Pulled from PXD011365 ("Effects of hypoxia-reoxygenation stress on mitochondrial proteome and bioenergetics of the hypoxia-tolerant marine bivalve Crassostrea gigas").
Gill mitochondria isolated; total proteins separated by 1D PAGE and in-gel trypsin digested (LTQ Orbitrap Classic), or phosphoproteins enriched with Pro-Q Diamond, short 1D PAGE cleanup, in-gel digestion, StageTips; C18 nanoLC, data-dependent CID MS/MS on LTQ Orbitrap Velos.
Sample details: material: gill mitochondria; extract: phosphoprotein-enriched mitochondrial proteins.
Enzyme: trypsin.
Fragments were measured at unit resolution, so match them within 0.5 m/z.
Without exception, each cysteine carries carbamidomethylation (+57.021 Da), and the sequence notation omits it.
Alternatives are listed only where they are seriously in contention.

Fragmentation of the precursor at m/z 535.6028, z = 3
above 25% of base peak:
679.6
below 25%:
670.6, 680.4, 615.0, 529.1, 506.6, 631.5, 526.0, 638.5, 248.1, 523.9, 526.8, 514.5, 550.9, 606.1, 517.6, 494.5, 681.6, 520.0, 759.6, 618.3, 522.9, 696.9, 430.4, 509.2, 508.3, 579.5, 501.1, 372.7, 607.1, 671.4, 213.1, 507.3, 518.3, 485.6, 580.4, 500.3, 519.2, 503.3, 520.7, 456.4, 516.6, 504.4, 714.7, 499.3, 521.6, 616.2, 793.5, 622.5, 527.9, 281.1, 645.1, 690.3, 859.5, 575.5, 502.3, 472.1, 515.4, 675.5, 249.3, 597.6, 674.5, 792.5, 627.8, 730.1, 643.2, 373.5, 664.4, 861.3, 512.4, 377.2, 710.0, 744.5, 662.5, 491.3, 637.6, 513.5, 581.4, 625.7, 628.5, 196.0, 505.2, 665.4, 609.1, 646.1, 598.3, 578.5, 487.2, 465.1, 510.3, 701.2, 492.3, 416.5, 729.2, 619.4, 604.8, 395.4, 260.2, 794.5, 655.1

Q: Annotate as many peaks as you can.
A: y5 at 631.5, y7 +DL at 859.5, y9²⁺ +LQ at 550.9, y10²⁺ +Q at 615.0, y11²⁺ +E at 679.6, y12³⁺ +C at 506.6, b2 +SC at 248.1, b5 +EQL at 618.3, y11-H2O²⁺ at 670.6, b5+i at 619.4

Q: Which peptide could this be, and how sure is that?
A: SCEQLQDLENKIK (0.99)